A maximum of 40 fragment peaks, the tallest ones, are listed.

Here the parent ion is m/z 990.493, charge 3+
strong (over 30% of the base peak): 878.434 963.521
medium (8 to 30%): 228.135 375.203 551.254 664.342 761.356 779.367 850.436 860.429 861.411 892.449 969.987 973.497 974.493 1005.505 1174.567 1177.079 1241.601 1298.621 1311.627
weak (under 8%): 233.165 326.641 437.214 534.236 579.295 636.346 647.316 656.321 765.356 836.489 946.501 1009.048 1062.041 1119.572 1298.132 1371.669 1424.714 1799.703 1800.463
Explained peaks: 1174.567 [y(11)], 1311.627 [y(12)], 656.321 [y(12)^2], 1424.714 [y(13)], 969.987 [y(17)^2], 1005.505 [y(18)^2], 1062.041 [y(19)^2], 1119.572 [y(20)^2], 1177.079 [y(21)^2], 1241.601 [y(22)^2], 1298.132 [y(23)^2], 1371.669 [y(24)^2], 228.135 [b(2)], 375.203 [b(3)], 647.316 [y(12)-18^2]
Rank 1: NIFLEDDLAWQSLIHPDSSNTPLSTR
P(correct): 90%
Modified residues: none; Elemental formula: C131H201N35O44; Calculated mass: 2968.4567 Da; Bond coverage: 11 of 25; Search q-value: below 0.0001; Protein's organism: Homo sapiens; Measured neutral mass: 2968.457 Da; Order not fixed by the main ion series: N1-I2, W10-L13, P16-R26

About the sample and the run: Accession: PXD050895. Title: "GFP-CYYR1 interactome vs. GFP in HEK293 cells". Species of origin: Homo sapiens. The sample: strain: HEK293; material: cell lysate; extract: GFP-Trap affinity pull-down. Digested with trypsin. MS/MS on Q Exactive HF-X, fragmentation by HCD.